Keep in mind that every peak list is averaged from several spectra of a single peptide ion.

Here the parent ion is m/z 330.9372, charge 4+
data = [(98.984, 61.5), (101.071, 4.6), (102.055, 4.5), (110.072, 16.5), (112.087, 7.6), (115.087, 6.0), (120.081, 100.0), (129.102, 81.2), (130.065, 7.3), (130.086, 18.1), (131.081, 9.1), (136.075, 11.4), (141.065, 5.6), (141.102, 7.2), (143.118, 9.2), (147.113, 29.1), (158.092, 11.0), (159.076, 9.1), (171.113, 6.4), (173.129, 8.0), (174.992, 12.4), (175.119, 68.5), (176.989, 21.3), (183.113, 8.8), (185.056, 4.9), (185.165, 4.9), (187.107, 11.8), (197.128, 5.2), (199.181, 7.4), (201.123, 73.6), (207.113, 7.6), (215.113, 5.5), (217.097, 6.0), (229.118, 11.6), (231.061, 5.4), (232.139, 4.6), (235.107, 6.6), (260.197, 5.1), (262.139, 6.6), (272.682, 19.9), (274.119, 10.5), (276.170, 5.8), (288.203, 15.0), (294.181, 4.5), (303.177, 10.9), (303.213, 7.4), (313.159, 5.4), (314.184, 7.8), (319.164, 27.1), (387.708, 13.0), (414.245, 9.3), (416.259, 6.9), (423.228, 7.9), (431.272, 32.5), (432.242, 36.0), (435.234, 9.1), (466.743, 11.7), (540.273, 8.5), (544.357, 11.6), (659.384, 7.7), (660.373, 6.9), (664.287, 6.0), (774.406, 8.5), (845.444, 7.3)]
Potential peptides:
1. IKFSADDIQRK, confident
Molecular formula: C58H97N17O18; Matched intensity: 39%; Bond coverage: 9 of 10; Order not fixed by the main ion series: I1-K2
Fragment ions: 101.071 [immonium Q] | 112.087 [immonium R-NH3] | 120.081 [immonium F] | 129.102 [y1-H2O] | 130.086 [y1-NH3] | 147.113 [y1] | 272.682 [y4++] | 303.213 [y2] | 387.708 [y6++] | 414.245 [y3-NH3] | 423.228 [y7++] | 431.272 [y3] | 466.743 [y8++] | 540.273 [y9++] | 544.357 [y4] | 659.384 [y5] | 774.406 [y6] | 845.444 [y7]

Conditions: The sample was sourced from Escherichia coli. Precursor fragmentation: HCD.